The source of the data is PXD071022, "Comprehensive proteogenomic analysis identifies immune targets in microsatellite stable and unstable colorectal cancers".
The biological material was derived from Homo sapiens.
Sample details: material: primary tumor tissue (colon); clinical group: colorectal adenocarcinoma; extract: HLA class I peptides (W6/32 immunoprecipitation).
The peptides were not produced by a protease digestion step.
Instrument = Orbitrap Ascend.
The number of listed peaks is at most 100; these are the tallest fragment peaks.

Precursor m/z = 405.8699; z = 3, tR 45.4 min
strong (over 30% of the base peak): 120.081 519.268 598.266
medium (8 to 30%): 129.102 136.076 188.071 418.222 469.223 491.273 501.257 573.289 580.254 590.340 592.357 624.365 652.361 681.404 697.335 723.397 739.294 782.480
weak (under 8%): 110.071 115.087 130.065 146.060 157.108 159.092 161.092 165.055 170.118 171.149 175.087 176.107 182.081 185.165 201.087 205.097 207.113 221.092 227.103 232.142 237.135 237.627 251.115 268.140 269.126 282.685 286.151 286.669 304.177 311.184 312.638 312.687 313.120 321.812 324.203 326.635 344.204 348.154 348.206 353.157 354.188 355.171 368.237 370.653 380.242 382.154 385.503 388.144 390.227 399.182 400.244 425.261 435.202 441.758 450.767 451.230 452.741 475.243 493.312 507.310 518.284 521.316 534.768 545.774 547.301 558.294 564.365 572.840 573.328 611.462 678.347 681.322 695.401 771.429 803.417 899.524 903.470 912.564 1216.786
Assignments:
| m/z | ion |
|---|---|
| 120.081 | imm F |
| 136.076 | imm Y |
| 182.081 | y1 |
| 304.177 | b2 |
| 313.120 | y2 |
| 390.227 | a3 |
| 418.222 | b3 |
| 469.223 | y3 |
| 491.273 | a4 |
| 501.257 | b4-H2O |
| 519.268 | b4 |
| 534.768 | y8++ |
| 580.254 | y4-H2O |
| 598.266 | y4 |
| 697.335 | y5 |
Putative peptide: FRNTVERMY, probability 0.99
Modified residues: none
Elemental formula: C53H82N16O15S
Calculated monoisotopic mass: 1214.5866 Da
Error: +1.0 ppm
Share of listed intensity explained: 41%
Observed mass: 1214.588 Da